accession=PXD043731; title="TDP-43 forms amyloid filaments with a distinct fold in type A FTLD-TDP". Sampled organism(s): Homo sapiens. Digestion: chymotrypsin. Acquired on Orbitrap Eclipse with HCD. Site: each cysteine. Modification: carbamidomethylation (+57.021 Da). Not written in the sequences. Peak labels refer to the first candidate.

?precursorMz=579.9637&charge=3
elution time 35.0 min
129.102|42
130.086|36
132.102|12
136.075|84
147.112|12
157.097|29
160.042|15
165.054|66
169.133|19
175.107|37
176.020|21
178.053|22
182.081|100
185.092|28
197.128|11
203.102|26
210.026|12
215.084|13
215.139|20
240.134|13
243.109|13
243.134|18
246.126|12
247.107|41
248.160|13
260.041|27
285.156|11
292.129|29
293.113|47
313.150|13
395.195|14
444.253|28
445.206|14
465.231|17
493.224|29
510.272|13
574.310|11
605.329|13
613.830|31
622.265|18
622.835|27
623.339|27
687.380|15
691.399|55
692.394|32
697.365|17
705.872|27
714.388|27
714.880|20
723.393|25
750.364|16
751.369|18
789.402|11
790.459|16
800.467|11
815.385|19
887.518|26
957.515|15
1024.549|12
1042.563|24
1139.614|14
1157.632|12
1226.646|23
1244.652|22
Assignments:
| m/z | ion |
|---|---|
| 182.081 | y_1 +Y |
| 203.102 | b_2 +TT |
| 445.206 | b_4 +NQ |
| 714.388 | b_6 +IR |
| 957.515 | b_8 +KD |
| 1157.632 | b_10 +LS |
| 1244.652 | b_11 +S |
| 622.835 | b_11²⁺ |
| 714.880 | b_13²⁺ +PS |
| 292.129 | y_2-H2O |
| 293.113 | y_2-NH3 |
| 185.092 | b_2-H2O |
| 697.365 | b_6-NH3 |
| 1139.614 | b_10-H2O |
| 1226.646 | b_11-H2O |
| 613.830 | b_11-H2O²⁺ |
| 705.872 | b_13-H2O²⁺ |
| 175.107 | a_2 |
| 313.150 | internal PSQ |
| 136.075 | immonium Y |
| 623.339 | b_11²⁺+i |
Candidates, best first:
1. TTNQIRKDLSSPSQY [very strong]
PTMs: none; Formula: C73H120N22O27; Calculated mass: 1736.8693 Da; Share of listed intensity explained: 42%; Cleavages seen: 8 of 14; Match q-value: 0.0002